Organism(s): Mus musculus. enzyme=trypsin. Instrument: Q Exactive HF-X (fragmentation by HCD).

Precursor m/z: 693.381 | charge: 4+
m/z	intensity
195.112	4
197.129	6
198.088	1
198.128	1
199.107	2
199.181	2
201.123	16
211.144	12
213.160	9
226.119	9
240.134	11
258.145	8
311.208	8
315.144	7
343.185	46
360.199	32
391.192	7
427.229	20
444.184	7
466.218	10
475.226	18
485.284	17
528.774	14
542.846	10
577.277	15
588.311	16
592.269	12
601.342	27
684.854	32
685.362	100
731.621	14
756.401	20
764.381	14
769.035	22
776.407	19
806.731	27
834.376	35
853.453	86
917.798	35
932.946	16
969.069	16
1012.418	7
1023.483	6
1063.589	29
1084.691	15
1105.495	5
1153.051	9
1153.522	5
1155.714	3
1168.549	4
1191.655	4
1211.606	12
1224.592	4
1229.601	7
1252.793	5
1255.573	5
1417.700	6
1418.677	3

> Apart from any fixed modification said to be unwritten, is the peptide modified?
None.

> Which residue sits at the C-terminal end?
Arginine (R).

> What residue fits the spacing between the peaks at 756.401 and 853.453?
Difference 97.052, in line with proline (P) (residue mass 97.053).

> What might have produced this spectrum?
* FDKWQEPPPVKQVKPLPAPLDGQR, probability 99%

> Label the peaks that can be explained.
195.112 = internal PP; 197.129 = internal PV; 211.144 = internal PL; 315.144 = internal WQ; 343.185 = y_6++; 360.199 = y_3+; 427.229 = y_8++; 444.184 = internal WQE; 466.218 = b_7++; 475.226 = y_4+; 577.277 = b_4+; 588.311 = y_5+; 685.362 = y_6+; 756.401 = y_7+; 834.376 = b_6+; 853.453 = y_8+; 969.069 = y_18++; 1063.589 = y_10+

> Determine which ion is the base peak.
That's y_6+ at m/z 685.362, in other words the last 6 residues (PLDGQR), charge 1+.

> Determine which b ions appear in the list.
b4, b6 and b7.

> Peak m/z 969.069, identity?
Ion y_18++ is the peak at m/z 969.069: the last 18 residues (PPPVKQVKPLPAPLDGQR), charge 2+.

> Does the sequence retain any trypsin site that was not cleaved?
2, on the C-terminal side of K3 and K11.